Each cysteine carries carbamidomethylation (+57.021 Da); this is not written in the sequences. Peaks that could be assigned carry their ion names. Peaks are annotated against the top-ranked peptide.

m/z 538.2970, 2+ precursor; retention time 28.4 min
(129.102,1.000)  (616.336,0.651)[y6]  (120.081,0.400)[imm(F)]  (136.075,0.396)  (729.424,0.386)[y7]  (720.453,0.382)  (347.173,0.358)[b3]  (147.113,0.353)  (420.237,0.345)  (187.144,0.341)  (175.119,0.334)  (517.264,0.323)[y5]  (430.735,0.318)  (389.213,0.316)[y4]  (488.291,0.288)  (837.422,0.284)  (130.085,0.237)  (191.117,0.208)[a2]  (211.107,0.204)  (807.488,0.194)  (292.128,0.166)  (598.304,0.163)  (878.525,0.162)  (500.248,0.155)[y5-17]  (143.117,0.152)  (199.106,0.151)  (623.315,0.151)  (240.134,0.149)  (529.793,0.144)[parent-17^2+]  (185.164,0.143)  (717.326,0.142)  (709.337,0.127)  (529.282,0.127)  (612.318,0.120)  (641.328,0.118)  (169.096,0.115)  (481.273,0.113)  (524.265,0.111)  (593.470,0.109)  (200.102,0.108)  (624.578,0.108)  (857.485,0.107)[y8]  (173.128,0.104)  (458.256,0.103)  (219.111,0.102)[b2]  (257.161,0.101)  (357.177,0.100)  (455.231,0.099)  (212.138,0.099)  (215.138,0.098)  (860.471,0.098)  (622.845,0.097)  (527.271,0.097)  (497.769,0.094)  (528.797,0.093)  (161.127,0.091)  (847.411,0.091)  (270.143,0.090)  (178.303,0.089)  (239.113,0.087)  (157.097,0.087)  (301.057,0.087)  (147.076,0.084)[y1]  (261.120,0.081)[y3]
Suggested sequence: FAQIVQKGGQ - 99%
Modifications: none
Calculated monoisotopic mass: 1074.5822 Da
Precursor error: -2.6 ppm
Share of listed intensity explained: 27%
Backbone bonds with an ion: 7 of 9
Species: Homo sapiens
Order not fixed by the main ion series: F1-A2

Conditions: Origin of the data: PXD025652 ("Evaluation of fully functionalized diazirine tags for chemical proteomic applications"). Sample origin: Homo sapiens. Enzymatic digestion was performed using trypsin. Peptides were fragmented with HCD and the spectra were recorded on Orbitrap Fusion Lumos.